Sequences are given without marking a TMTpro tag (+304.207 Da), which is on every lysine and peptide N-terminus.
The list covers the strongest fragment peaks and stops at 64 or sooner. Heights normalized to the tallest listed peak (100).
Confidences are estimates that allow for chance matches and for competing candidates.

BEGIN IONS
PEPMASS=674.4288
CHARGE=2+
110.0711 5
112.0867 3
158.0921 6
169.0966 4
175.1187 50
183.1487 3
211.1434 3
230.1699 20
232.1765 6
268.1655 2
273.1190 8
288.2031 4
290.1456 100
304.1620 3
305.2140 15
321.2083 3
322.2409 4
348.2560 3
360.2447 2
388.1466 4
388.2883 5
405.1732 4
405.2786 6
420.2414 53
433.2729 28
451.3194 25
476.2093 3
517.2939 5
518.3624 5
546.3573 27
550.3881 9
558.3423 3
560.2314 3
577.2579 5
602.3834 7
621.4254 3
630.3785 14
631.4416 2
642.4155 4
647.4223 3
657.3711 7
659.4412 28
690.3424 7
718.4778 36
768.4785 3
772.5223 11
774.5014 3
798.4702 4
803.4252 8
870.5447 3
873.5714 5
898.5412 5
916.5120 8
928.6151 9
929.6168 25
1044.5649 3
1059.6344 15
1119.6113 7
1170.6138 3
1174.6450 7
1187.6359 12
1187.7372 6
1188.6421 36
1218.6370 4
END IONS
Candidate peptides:
#1 DPLPAVK (99%)
Formula: C50[13C]14H108N10[15N]4O16 | Precursor mass error: +0.9 ppm | Bond coverage: 6 of 6 | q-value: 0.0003 | From protein: Ensconsin (Map7, O88735) | Residues: 385-391 | Taxon: Mus musculus | Precursor neutral mass: 1346.843 Da
Peak labels: internal-PAV 268.17 | whole tag 305.21 | b1 420.24 | y1 451.32 | b2 517.29 | y2 550.39 | a3 602.38 | y3 621.43 | b3 630.38 | y4 718.48 | b5 798.47 | y6 928.62

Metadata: The sample derives from Mus musculus. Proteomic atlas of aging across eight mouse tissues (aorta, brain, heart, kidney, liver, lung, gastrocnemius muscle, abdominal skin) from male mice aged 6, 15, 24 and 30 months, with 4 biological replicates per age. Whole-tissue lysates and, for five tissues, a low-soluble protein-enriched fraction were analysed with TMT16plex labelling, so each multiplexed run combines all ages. Conditions of this sample: strain: C57BL/6J; genotype: wild type; mixed in run: ages 6, 15, 24 and 30 months. Proteolysis: trypsin. Spectra were acquired on Orbitrap Fusion Lumos.